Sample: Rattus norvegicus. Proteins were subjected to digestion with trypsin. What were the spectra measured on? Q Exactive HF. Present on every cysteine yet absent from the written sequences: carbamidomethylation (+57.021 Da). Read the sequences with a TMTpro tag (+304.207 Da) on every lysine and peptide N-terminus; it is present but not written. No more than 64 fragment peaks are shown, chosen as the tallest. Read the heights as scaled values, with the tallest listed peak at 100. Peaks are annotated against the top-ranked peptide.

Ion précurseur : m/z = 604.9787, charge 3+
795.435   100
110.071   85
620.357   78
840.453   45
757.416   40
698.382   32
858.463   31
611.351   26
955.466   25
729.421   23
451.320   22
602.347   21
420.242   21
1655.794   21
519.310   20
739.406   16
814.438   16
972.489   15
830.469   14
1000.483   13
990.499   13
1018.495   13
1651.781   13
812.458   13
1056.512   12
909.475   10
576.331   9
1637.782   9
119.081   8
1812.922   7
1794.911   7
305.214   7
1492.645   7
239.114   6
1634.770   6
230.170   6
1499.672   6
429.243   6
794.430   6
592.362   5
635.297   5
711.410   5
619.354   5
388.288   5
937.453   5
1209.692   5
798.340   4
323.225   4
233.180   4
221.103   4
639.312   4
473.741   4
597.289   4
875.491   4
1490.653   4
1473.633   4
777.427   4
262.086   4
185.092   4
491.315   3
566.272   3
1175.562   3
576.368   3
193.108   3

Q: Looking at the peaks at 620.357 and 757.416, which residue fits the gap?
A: The gap is 137.059, which matches histidine (H), residue mass 137.059.

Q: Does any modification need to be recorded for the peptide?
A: No modification to report.

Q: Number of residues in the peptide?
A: Length: 10 residues.

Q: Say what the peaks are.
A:
110.071: immonium H
185.092: int(PS)
221.103: int(TH-H2O)
239.114: int(TH)
262.086: int(TC)
305.214: whole tag
420.242: b1
451.320: y1
491.315: a2
519.310: b2
592.362: a3
597.289: y7^2+
602.347: b3-H2O
611.351: y2
620.357: b3
698.382: y3
729.421: a4
739.406: b4-H2O
757.416: b4
777.427: y4-H2O
795.435: y4
830.469: a5
840.453: b5-H2O
858.463: b5
937.453: y5-H2O
955.466: y5
990.499: a6
1000.483: b6-H2O
1018.495: b6
1056.512: y6
1175.562: y7-H2O
1812.922: precursor

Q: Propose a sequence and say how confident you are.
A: DVTHTCPSCK
Estimated confidence: 99%

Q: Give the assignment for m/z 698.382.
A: At m/z 698.382 the ion is y3, which denotes the last 3 residues (SCK), charge 1+.